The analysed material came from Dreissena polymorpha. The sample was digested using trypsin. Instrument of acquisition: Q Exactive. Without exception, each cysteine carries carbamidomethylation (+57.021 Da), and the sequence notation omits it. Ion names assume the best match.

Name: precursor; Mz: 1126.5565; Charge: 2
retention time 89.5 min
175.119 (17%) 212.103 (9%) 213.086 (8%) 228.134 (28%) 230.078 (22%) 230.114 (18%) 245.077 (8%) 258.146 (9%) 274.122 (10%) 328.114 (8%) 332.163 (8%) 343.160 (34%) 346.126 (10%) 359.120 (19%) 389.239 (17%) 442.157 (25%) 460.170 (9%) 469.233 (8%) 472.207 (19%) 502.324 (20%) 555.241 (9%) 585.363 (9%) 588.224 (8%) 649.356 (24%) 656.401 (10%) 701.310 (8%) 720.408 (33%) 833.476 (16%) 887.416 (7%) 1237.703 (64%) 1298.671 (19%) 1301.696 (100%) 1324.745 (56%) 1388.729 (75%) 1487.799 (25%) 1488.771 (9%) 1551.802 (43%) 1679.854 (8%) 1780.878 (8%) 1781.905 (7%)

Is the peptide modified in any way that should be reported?
Yes. Reportable: oxidation on M15.

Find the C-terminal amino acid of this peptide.
Lysine [K].

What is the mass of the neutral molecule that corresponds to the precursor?
2251.098 Da; that is (m/z − 1.00728) times 2.

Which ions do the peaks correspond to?
y3+ +LEK at 389.239; y4+ +I at 502.324; y5+ +M[+15.9949] at 649.356; y6+ +A at 720.408; y7+ +L at 833.476; y11+ at 1301.696; y12+ +S at 1388.729; y13+ +Y at 1551.802; y14+ +Q at 1679.854; y15+ +T at 1780.878; b2+ +IN at 228.134; b3+ +D at 343.160; b4+ +E at 472.207; b6+ +TQ at 701.310; y2-H2O+ at 258.146; y5-CH4SO+ at 585.363; y6-CH4SO+ at 656.401; y11-CH4SO+ at 1237.703; y13-CH4SO+ at 1487.799; b5-H2O+ at 555.241; internal-TQ-H2O at 212.103; internal-ND at 230.078; internal-TQ at 230.114; internal-DE at 245.077; internal-DET-H2O at 328.114; internal-LAM[+15.9949] at 332.163; internal-DET at 346.126; internal-NDE at 359.120; internal-NDET at 460.170

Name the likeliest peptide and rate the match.
INDETQYSPEELLAM[+15.9949]ILEK [0.99]

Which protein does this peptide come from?
Hypoxia up-regulated protein 1 (DPMN_127647, A0A9D4GY04), residues 129 to 147.

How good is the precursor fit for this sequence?
The m/z should be 1126.5538 in theory, so the error is +2.4 ppm.

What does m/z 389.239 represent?
m/z 389.239, ion y3+, the last 3 residues (LEK), charge 1+.